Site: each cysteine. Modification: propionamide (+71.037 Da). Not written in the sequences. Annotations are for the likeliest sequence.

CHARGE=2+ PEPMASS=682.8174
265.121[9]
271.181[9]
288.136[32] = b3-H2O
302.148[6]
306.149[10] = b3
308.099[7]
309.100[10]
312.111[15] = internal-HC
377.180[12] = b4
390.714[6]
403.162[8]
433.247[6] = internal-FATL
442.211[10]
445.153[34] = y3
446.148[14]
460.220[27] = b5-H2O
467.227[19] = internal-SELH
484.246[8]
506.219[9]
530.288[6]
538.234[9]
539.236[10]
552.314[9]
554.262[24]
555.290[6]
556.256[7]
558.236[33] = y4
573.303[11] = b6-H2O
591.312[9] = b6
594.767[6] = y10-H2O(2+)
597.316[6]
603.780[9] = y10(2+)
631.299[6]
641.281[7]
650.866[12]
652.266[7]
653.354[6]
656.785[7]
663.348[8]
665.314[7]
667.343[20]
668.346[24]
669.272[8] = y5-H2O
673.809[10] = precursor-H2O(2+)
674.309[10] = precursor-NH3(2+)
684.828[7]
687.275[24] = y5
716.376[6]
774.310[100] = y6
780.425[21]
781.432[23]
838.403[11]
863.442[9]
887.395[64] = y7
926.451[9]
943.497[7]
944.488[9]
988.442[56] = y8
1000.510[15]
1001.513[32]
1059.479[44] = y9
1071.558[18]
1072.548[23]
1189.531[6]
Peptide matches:
1. GTFATLSELHCD	0.99
Formula: C58H89N15O21S; Calculated monoisotopic mass: 1363.6078 Da; Mass error: +9.1 ppm; Matched intensity: 53%; Bond coverage: 8 of 11; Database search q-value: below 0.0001; Source protein: Hemoglobin subunit beta (HBB, P68871); Protein positions: 84-95; Observed mass: 1363.620 Da; Peptide ends: one end was not made by the enzyme; Order not shown by the fragments: G1-T2, H10-D12

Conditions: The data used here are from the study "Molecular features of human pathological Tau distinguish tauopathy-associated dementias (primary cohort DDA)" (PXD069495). Organism(s): Homo sapiens. Recorded for this sample: material: cerebral cortex; clinical group: chronic traumatic encephalopathy; extract: sarkosyl-insoluble fraction. The digesting enzyme was trypsin. The peptides were measured on timsTOF Pro.